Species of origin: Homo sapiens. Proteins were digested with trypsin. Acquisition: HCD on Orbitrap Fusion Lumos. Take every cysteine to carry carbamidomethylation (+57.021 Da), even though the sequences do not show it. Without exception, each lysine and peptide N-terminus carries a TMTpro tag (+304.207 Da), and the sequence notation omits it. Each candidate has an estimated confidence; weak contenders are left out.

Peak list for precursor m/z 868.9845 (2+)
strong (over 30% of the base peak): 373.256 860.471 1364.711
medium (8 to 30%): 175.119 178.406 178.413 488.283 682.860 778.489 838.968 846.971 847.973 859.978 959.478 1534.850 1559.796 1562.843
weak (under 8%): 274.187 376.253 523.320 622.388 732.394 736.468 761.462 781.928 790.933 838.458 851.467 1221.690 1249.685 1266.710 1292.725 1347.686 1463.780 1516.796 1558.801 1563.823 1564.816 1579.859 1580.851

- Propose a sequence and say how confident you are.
  AFVRPSGTEDVVR
Reliability: 0.99

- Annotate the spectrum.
  precursor-NH3 2+: 860.47
b10: 1364.71
y3: 373.26
y1: 175.12
precursor-H2O 2+: 859.98
b12: 1562.84
y9: 959.48
b10 2+: 682.86
a12: 1534.85
y4: 488.28
b4: 778.49
b9: 1249.69
b12 2+: 781.93
b11 2+: 732.39
b11: 1463.78
b3: 622.39
b10-NH3: 1347.69
b1: 376.25
b4-NH3: 761.46
y2: 274.19
a9: 1221.69
b2: 523.32

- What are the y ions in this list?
  y1, y2, y3, y4 and y9.

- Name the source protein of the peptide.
  Phosphoacetylglucosamine mutase (PGM3, O95394), residues 493 to 505.

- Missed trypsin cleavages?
  None.